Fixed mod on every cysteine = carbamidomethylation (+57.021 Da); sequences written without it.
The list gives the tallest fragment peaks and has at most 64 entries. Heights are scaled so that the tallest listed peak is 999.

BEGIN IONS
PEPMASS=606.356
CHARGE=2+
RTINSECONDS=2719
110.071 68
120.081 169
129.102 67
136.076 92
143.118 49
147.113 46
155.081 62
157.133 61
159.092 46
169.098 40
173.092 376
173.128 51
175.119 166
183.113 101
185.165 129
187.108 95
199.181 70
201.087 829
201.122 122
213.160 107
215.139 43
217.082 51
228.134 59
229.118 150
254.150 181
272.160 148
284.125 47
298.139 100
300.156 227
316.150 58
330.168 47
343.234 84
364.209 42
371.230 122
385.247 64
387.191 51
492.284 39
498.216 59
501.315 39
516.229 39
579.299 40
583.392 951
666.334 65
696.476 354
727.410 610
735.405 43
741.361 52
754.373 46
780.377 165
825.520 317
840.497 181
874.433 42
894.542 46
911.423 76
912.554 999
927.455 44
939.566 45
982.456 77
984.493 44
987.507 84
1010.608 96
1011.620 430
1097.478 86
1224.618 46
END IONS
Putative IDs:
1. AEVSELPVIVR	high, 99%
Modifications: none
Bonds covered: 6 of 10
Peak labels:
y8 912.554
y5 583.392
b2 201.087
y9 1011.620
a2 173.092
y6 696.476
y7 825.520
b3 300.156
y1 175.119
int(EV) 229.118
a3 272.160
int(VI-CO) 185.165
int(VI) 213.160
int(EVS-H2O) 298.139
int(VS) 187.108
b5-H2O 498.216
int(EVS) 316.150
b4 387.191
int(SE) 217.082
int(SEL) 330.168
y8-H2O 894.542
int(VS-H2O) 169.098
b5 516.229
Probably co-isolated: VTAVIPEVNIR/2 at m/z 605.86, with b2 201.122, b4 371.230, y4 501.315, y6 727.410, y7 840.497, y8 939.566

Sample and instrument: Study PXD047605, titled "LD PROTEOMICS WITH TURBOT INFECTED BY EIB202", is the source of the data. Material from Scophthalmus maximus was analysed. Experimental condition: material: liver lipid droplets; time: 48 hours post-injection; treatment: PBS injection (control). Enzymatic digestion was performed using trypsin. How were the spectra acquired? On Q Exactive HF, using HCD.